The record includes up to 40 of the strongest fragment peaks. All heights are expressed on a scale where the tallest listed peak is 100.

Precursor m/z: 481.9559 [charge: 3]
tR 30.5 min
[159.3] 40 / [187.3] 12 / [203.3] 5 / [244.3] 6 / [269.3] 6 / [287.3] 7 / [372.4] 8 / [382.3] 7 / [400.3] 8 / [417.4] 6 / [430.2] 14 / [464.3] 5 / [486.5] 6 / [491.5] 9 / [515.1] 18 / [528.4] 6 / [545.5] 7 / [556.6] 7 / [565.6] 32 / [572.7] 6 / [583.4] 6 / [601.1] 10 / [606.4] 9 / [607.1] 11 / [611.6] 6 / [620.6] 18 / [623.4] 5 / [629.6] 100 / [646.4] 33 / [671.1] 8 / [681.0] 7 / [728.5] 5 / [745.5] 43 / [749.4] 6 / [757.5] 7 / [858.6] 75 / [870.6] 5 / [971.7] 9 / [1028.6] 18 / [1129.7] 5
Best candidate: SVGATGILVTKIER (very strong, 99%)
Mods: none; Formula: C63H114N18O20; Calculated monoisotopic mass: 1442.8457 Da; Error: +0.1 ppm; Explained intensity: 77%; Bonds covered: 10 of 13; Residues the ladder does not order: S1-V2, I12-R14
Peak annotations: y12++ = 629.6 | y7 = 858.6 | y6 = 745.5 | a2 = 159.3 | y5 = 646.4 | y10++ = 565.6 | y12-H2O++ = 620.6 | y9++ = 515.1 | y9 = 1028.6 | y7++ = 430.2 | b2 = 187.3 | y11++ = 601.1 | y8 = 971.7 | y4 = 545.5 | y8++ = 486.5 | y4-NH3 = 528.4 | y3 = 417.4 | b3 = 244.3 | y6-NH3 = 728.5 | y10 = 1129.7

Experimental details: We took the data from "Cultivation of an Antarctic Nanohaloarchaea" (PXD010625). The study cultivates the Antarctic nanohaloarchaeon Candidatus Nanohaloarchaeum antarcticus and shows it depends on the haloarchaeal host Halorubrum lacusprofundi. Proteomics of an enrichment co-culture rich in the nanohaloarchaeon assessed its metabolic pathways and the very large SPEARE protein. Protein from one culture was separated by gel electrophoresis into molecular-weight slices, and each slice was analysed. Conditions of this sample: run type: fraction series; organism: Candidatus Nanohaloarchaeum antarcticus with Halorubrum lacusprofundi (enrichment co-culture); material: cells (whole cell protein extract); extract: SDS-PAGE gel slice, in-gel trypsin digest; fraction: gel slice below 52 kDa. The digesting enzyme was trypsin. Instrument for these spectra: Orbitrap Fusion Lumos. Fragment masses are of low resolution, good to about 0.5 m/z.